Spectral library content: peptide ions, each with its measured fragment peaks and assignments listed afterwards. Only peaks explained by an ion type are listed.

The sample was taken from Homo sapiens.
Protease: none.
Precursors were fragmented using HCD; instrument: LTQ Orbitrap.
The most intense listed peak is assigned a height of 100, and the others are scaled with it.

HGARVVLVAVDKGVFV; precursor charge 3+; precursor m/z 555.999
1117.64 [20] (b11)
1002.62 [20] (b10)
903.55 [31] (b9)
834.47 [26] (y8)
832.52 [27] (b8)
764.96 [25] (y15(2+))
733.44 [50] (b7)
701.42 [32] (b14(2+))
664.36 [20] (y6)
651.88 [63] (b13(2+))
642.88 [19] (b13-18(2+))
620.36 [27] (b6)
559.33 [38] (b11(2+))
501.81 [21] (b10(2+))
452.28 [59] (b9(2+))
416.76 [57] (b8(2+))
367.22 [62] (b7(2+))
310.68 [29] (b6(2+))
265.15 [69] (y2)
120.08 [100] (imm. F)
110.07 [50] (imm. H)
Chance of being right: 99%

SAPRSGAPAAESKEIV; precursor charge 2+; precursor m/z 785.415
1210.61 [9] (b13)
1082.52 [37] (b12)
1064.50 [10] (b12-18)
1054.52 [9] (a12)
995.49 [55] (b11)
967.49 [13] (a11)
866.44 [28] (b10)
838.45 [8] (a10)
795.41 [19] (b9)
776.40 [4] (prec-18(2+))
767.41 [4] (a9)
726.87 [32] (b15(2+))
670.33 [100] (b14(2+))
661.33 [37] (b14-18(2+))
627.32 [23] (b7)
606.31 [5] (b13(2+) 13C)
605.81 [5] (b13(2+))
599.32 [5] (a7)
584.30 [6] (int. PAAESK)
488.31 [4] (y4)
458.26 [4] (int. SKEI)
433.73 [5] (b10(2+))
398.21 [5] (b9(2+))
345.17 [7] (int. ESK)
327.16 [6] (int. ESK-18)
243.13 [4] (int. EI)
240.13 [6] (int. APA)
216.13 [26] (int. SK)
215.14 [6] (int. EI-28)
Chance of being right: 99%